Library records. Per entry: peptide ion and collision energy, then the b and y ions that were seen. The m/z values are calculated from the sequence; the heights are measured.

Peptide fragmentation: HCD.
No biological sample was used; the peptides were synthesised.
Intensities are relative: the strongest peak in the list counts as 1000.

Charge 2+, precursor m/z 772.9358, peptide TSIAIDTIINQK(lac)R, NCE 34
1059.579 <1000> = y8, 730.421 <514> = y5, 1243.700 <446> = y10, 1172.663 <436> = y9, 175.119 <426> = y1, 944.552 <394> = y7
373.208 <324> = b4, 302.171 <307> = b3, 617.337 <281> = y4, 843.505 <237> = y6, 189.087 <169> = b2, 375.235 <76> = y2
503.294 <70> = y3, 1042.578 <61> = b10

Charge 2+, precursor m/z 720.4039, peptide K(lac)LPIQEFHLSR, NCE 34
1126.600 <1000> = y9, 916.464 <320> = y7, 563.804 <245> = y9 2+, 175.119 <144> = y1, 788.405 <134> = y6, 659.362 <130> = y5
1029.548 <108> = y8, 512.294 <94> = y4, 314.207 <75> = b2, 262.151 <48> = y2, 375.235 <43> = y3, 411.260 <40> = b3
1239.684 <35> = y10, 458.735 <27> = y7 2+, 515.277 <26> = y8 2+, 533.290 <19> = b8 2+, 620.346 <10> = y10 2+

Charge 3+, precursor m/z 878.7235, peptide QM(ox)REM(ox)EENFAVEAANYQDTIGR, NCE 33
1037.501 <1000> = y9, 1237.581 <981> = y11, 966.464 <927> = y8, 1108.538 <803> = y10, 614.242 <636> = b9 2+, 540.708 <569> = b8 2+
852.421 <521> = y7, 689.358 <470> = y6, 1336.649 <441> = y12, 649.761 <437> = b10 2+, 446.272 <406> = y4, 175.119 <302> = y1
232.140 <301> = y2, 561.299 <267> = y5, 1298.514 <262> = b10, 1407.686 <191> = y13, 1080.408 <188> = b8, 763.816 <148> = b12 2+
1227.477 <138> = b9, 966.366 <109> = b7, 345.224 <81> = y3, 699.295 <79> = b11 2+, 483.686 <66> = b7 2+, 1397.582 <65> = b11
276.101 <51> = b2, 426.714 <50> = y7 2+

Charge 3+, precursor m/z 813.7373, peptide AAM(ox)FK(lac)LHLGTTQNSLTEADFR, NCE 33
322.187 <1000> = y2, 738.342 <791> = y6, 1052.501 <431> = y9, 851.426 <400> = y7, 851.435 <400> = b15 2+, 938.458 <365> = y8
175.119 <296> = y1, 637.294 <280> = y5, 637.301 <280> = b5, 290.117 <261> = b3, 508.251 <220> = y4, 1439.676 <164> = y13
845.413 <156> = y15 2+, 143.081 <127> = b2, 1180.559 <117> = y10, 1075.547 <106> = y18 2+, 1552.760 <95> = y14, 887.444 <86> = b7
1281.607 <81> = y11, 1057.550 <74> = b9, 1001.999 <63> = b18 2+, 1002.013 <63> = y17 2+, 1158.598 <63> = b10, 437.214 <58> = y3
901.955 <46> = y16 2+, 901.959 <46> = b16 2+, 750.385 <44> = b6, 794.893 <40> = b14 2+, 1000.528 <35> = b8, 720.342 <31> = y13 2+
437.185 <31> = b4

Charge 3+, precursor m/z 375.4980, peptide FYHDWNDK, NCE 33
147.113 <1000> = y1, 407.678 <891> = y6 2+, 677.289 <613> = y5, 262.140 <590> = y2, 376.183 <402> = y3, 562.262 <251> = y4
814.348 <120> = y6, 489.209 <114> = y7 2+, 448.198 <102> = b3

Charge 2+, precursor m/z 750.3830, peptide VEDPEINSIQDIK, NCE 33
1156.621 <1000> = y10, 817.441 <950> = y7, 930.525 <719> = y8, 578.814 <618> = y10 2+, 229.118 <600> = b2, 1271.648 <451> = y11
260.197 <358> = y2, 1059.568 <357> = y9, 344.145 <356> = b3, 703.398 <353> = y6, 503.282 <316> = y4, 147.113 <304> = y1
375.224 <196> = y3, 616.366 <144> = y5, 570.241 <96> = b5, 636.328 <90> = y11 2+, 683.325 <76> = b6, 1400.690 <70> = y12
441.198 <32> = b4, 884.400 <29> = b8

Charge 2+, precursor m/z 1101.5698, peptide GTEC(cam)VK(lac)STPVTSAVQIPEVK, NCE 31
472.277 <1000> = y4, 1267.726 <521> = y12, 1455.805 <209> = y14, 147.113 <181> = y1, 585.361 <176> = y5, 1071.604 <166> = y10
1368.773 <157> = y13, 246.181 <132> = y2, 970.557 <89> = y9, 159.076 <69> = b2, 713.419 <66> = y6, 1655.921 <66> = y15
288.119 <60> = b3, 812.488 <55> = y7, 834.366 <47> = b7, 547.218 <45> = b5, 448.150 <33> = b4, 1073.059 <25> = y19 2+
1131.535 <25> = b10, 1319.615 <18> = b12, 1754.990 <18> = y16, 865.935 <16> = b16 2+, 1617.779 <11> = b15, 616.795 <8> = b11 2+
1390.652 <7> = b13, 883.525 <5> = y8

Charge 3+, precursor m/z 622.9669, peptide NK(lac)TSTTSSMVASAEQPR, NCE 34
758.379 <1000> = y7, 687.342 <871> = y6, 175.119 <683> = y1, 600.310 <418> = y5, 857.448 <337> = y8, 529.273 <333> = y4
315.166 <303> = b2, 272.172 <168> = y2, 400.230 <166> = y3, 988.488 <102> = y9, 344.175 <94> = y6 2+, 705.341 <92> = b6
416.214 <92> = b3

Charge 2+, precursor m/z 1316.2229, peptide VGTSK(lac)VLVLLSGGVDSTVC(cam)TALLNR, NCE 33
545.293 <1000> = b5, 175.119 <910> = y1, 757.445 <863> = b7, 2046.079 <601> = b20, 644.361 <590> = b6, 402.246 <425> = y3
289.162 <373> = y2, 1462.732 <371> = y14, 515.330 <354> = y4, 586.367 <287> = y5, 969.598 <247> = b9, 687.415 <214> = y6
258.145 <186> = b3

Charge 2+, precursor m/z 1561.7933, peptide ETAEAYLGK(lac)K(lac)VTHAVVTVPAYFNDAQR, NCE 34
1081.506 <1000> = y9, 374.215 <331> = y3, 1281.622 <263> = y11, 1380.691 <175> = y12, 175.119 <129> = y1, 1550.796 <119> = y14
1180.575 <117> = y10, 1479.759 <115> = y13, 665.278 <89> = b6, 603.284 <79> = y5, 1643.828 <68> = b14, 1788.903 <62> = y16
750.353 <58> = y6, 502.214 <58> = b5, 1687.855 <57> = y15, 1887.971 <54> = y17, 1742.896 <48> = b15, 778.362 <36> = b7
1035.499 <34> = b9, 913.416 <33> = y7

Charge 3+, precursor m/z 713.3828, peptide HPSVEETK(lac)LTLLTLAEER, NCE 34
175.119 <1000> = y1, 831.457 <319> = y7, 718.373 <299> = y6, 980.468 <230> = b8, 944.541 <187> = y8, 1045.589 <169> = y9
679.305 <159> = b6, 235.119 <154> = b2, 304.162 <127> = y2

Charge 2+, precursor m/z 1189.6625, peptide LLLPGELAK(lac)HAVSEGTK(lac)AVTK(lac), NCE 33
1020.036 <1000> = y18 2+, 227.175 <810> = b2, 1163.615 <186> = y10, 1076.578 <177> = y19 2+, 1571.828 <171> = y13, 1371.711 <130> = y12
1642.865 <129> = y14, 1064.547 <88> = y9, 623.376 <80> = b6, 807.497 <76> = b8, 340.259 <68> = b3, 1942.013 <62> = y17
878.478 <56> = y15 2+, 786.417 <55> = y13 2+, 736.460 <52> = b7, 110.071 <51> = immonium H, 1755.949 <49> = y15, 971.510 <46> = y17 2+

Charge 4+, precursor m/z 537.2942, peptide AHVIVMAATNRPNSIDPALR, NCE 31
456.293 <1000> = y4, 520.324 <453> = b5, 308.172 <366> = b3, 677.365 <293> = y12 2+, 421.256 <288> = b4, 209.103 <264> = b2
712.884 <242> = y13 2+, 571.320 <238> = y5, 748.402 <237> = y14 2+, 651.365 <173> = b6, 175.119 <170> = y1, 228.650 <120> = y4 2+
722.402 <90> = b7, 359.240 <73> = y3, 626.841 <72> = y11 2+, 288.203 <59> = y2, 793.439 <34> = b8, 731.883 <32> = b14 2+
105.055 <21> = b2 2+, 982.532 <19> = y9, 361.705 <19> = b7 2+, 569.820 <18> = y10 2+, 813.923 <16> = y15 2+, 788.425 <15> = b15 2+
286.164 <15> = y5 2+, 688.367 <14> = b13 2+, 443.243 <13> = y8 2+, 499.271 <13> = y14 3+, 684.404 <10> = y6, 488.258 <8> = b14 3+
771.436 <8> = y7, 459.247 <8> = b13 3+, 447.747 <5> = b9 2+, 863.457 <3> = y16 2+, 894.487 <3> = b9, 491.769 <2> = y9 2+
1164.631 <1> = b11, 260.666 <1> = b5 2+, 582.819 <1> = b11 2+